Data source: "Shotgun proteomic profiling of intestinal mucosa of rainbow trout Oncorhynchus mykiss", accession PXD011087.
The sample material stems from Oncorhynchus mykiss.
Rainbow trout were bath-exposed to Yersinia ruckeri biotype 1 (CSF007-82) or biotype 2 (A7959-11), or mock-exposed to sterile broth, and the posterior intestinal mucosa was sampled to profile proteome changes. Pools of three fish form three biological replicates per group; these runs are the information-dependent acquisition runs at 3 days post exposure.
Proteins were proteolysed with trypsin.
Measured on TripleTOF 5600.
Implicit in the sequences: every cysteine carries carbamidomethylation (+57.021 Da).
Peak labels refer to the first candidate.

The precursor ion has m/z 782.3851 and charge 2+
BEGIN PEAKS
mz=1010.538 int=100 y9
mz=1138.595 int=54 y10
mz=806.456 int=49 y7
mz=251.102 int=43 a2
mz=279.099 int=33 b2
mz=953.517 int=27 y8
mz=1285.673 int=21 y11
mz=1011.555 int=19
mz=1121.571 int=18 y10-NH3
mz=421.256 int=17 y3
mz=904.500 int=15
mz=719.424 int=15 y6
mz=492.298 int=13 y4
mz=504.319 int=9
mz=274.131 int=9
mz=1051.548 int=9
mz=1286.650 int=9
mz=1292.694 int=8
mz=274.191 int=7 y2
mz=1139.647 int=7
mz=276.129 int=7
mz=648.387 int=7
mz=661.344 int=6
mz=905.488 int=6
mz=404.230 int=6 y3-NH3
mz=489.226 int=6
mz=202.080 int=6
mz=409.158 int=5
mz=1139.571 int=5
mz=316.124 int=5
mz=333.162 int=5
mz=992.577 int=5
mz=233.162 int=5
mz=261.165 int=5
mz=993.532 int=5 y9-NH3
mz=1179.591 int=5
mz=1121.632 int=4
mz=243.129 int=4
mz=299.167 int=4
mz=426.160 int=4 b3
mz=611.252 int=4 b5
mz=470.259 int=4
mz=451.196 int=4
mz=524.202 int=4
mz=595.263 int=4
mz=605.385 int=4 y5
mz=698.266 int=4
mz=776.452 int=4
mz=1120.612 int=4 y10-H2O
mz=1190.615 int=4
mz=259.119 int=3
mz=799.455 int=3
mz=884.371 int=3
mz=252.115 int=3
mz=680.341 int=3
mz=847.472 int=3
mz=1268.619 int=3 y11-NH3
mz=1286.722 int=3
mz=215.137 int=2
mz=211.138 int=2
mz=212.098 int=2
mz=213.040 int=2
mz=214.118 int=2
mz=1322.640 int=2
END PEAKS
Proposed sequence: DYFQGFSNLAFVR
Certainty: confident
Lower-ranked matches: none close
Modified residues: none; Calculated mass: 1562.7518 Da; Intensity explained: 64%; Bond coverage: 10 of 12; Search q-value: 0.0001